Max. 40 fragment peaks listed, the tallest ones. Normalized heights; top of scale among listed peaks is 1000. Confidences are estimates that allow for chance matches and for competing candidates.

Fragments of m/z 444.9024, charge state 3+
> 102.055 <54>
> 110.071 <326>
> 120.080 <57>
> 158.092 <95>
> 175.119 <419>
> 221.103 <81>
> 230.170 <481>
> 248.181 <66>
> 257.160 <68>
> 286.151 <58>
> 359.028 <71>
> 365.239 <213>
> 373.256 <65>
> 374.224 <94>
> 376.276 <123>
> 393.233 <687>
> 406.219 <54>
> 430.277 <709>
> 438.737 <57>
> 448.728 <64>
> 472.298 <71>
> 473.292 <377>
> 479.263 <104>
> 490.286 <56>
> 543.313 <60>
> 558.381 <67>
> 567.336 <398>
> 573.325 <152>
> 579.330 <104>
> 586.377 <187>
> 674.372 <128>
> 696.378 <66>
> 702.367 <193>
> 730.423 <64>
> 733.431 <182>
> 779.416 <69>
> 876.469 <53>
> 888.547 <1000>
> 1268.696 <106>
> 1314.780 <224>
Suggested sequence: (+229.16)-YPM(+15.99)EHGVVR
Certainty: 0.99
Modifications: a TMT 6/10/11-plex tag on the N-terminus and oxidation on M3
Elemental formula: C56[13C]4H94N15[15N]O16S
Theoretical neutral mass: 1331.6859 Da
Error: -0.4 ppm
Explained intensity: 55%
Protein's organism: Canis lupus
Precursor neutral mass: 1331.685 Da
Labelled peaks: 102.055 [imm(E)], 110.071 [imm(H)], 158.092 [y1-NH3], 175.119 [y1], 230.170 [tag ion], 257.160 [y2-NH3], 365.239 [a1], 373.256 [y3], 393.233 [b1], 430.277 [y4], 490.286 [b2], 567.336 [y5], 573.325 [b3-CH4SO], 696.378 [y6], 702.367 [b4-CH4SO], 779.416 [y7-CH4SO], 876.469 [y8-CH4SO]

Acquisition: Sample: Canis lupus familiaris. Recorded for this sample: strain: MDCK-II. Peptides were generated by digestion with trypsin. MS instrument: Orbitrap Fusion Lumos.